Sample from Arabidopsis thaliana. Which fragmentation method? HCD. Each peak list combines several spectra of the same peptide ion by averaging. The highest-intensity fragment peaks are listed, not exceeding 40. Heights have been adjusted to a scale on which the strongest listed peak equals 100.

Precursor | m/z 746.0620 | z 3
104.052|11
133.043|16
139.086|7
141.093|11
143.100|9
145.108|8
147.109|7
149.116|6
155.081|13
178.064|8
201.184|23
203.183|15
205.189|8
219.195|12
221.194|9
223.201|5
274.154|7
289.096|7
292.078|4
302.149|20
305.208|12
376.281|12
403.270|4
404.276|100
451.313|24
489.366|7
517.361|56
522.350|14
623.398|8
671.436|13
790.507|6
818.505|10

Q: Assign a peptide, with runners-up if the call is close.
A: {"[iTRAQ8plex]-VIPGFMC[Carbamidomethyl]QGGDFTAK[iTRAQ8plex]": "99%"}

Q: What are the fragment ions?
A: immonium M 104.052, immonium C(cam) 133.043, internal-PG 155.081, internal-C[Carbamidomethyl]Q 289.096, internal-MC[Carbamidomethyl] 292.078, internal-PGF 302.149, tag ion 305.208, a1 376.281, b1 404.276, y1 451.313, a2 489.366, b2 517.361, y2 522.350, y3 623.398, b4 671.436, a5 790.507, b5 818.505

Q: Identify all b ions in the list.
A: b1, b2, b4 and b5.

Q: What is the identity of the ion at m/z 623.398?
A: The identity of the m/z 623.398 peak is y3: the last 3 residues (TAK), charge 1+.

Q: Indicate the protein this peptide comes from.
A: Peptidyl-prolyl cis-trans isomerase CYP18-4 (CYP18-4, Q42406), residues 63 to 77.

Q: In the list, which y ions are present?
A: y1, y2 and y3.